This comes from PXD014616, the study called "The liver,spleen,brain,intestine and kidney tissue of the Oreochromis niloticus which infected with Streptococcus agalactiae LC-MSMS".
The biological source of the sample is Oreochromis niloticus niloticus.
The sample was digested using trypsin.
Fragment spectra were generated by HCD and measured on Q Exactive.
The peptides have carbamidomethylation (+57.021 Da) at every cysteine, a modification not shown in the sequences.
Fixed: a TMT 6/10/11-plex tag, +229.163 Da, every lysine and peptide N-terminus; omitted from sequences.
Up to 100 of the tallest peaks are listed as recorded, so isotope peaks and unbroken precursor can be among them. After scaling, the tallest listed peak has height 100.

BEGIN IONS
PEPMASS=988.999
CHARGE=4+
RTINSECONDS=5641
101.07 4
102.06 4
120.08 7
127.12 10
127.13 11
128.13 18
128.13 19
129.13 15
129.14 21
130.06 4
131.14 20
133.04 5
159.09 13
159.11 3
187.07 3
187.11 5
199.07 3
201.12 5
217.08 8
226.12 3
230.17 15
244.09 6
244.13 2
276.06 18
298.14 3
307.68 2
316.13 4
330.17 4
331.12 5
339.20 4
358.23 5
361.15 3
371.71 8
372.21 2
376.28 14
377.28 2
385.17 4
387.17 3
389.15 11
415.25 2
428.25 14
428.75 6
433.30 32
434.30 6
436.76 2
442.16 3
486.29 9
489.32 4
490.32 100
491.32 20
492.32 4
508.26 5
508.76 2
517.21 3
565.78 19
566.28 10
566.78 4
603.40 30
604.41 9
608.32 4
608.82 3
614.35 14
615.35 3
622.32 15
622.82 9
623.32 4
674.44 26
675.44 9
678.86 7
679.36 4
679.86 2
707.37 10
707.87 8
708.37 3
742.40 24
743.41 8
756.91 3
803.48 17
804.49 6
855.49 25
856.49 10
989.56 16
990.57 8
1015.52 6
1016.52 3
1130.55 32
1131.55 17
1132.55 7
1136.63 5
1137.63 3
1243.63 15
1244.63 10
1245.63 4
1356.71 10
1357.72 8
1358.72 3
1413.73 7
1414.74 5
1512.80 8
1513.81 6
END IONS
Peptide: QGAQQLCDILGVSVSELSEGGESDQFWEALGGK
Assignment confidence: 99%
Intensity explained: 80%
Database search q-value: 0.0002
Species: Oreochromis niloticus
Explained peaks: 376.28 y1, 433.30 y2, 490.32 y3, 603.40 y4, 674.44 y5, 803.48 y6, 1136.63 y8, 358.23 b1, 415.25 b2, 486.29 b3, 614.35 b4, 742.40 b5, 855.49 b6, 1015.52 b7, 1130.55 b8, 1243.63 b9, 1356.71 b10, 1413.73 b11, 1512.80 b12, 159.11 int. VS-CO, 187.07 int. EG, 187.11 int. VS, 199.07 int. SE-H2O, 201.12 int. LS, 217.08 int. SE, 226.12 int. GVS-H2O, 244.09 int. DQ, 244.13 int. GVS, 276.06 int. CD, 316.13 int. WE, 330.17 int. SEL, 331.12 int. SDQ, 387.17 int. WEA, 389.15 int. LCD, 517.21 int. QLCD, 101.07 imm Q, 102.06 imm E, 120.08 imm F, 133.04 imm C(cam), 159.09 imm W, 230.17 tag ion, 127.12 reporter, 127.13 reporter, 128.13 reporter, 128.13 reporter, 129.13 reporter, 129.14 reporter, 131.14 reporter, 377.28 y1 M+1, 434.30 y2 M+1, 491.32 y3 M+1, 492.32 y3 M+2, 604.41 y4 M+1, 615.35 b4 M+1, 675.44 y5 M+1, 743.41 b5 M+1, 804.49 y6 M+1, 856.49 b6 M+1, 1016.52 b7 M+1, 1131.55 b8 M+1, 1132.55 b8 M+2, 1137.63 y8 M+1, 1244.63 b9 M+1, 1245.63 b9 M+2, 1357.72 b10 M+1, 1358.72 b10 M+2, 1414.74 b11 M+1, 1513.81 b12 M+1